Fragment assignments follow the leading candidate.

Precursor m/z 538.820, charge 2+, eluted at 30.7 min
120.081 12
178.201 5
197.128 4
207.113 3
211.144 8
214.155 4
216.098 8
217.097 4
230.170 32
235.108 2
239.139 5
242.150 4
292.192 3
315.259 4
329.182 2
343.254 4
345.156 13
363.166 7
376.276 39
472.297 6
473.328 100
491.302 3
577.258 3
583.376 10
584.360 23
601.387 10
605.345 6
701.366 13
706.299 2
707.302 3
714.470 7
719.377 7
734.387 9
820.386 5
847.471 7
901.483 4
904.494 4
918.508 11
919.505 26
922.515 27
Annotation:
mz,ion
120.08,imm F
207.11,a2
214.16,internal QI-CO
216.10,internal SQ
217.10,b2-H2O
230.17,cleaved tag
235.11,b2
242.15,internal QI
329.18,internal SQI
345.16,b3-H2O
363.17,b3
376.28,y1
473.33,y2
583.38,y3-H2O
584.36,y3-NH3
601.39,y3
701.37,b6
714.47,y4
Proposed peptide: FSQIQPK[+229.1629] (0.99)
PTMs: a TMT 6/10/11-plex tag on K7; Bonds covered: 5 of 6; From protein: Acetoacetyl-CoA synthetase (Aacs, Q9D2R0)

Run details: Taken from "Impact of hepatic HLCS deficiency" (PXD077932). Taxonomy: Mus musculus. Conditions of this sample: run type: fraction series; material: liver; genotype: Hlcs floxed; time: 24 h fasted; tmt mix: eGFP-injected control and iCre-injected Hlcs liver knockout; fraction: 14. The sample was digested using trypsin. Precursors were fragmented using HCD; instrument: Orbitrap Fusion Lumos.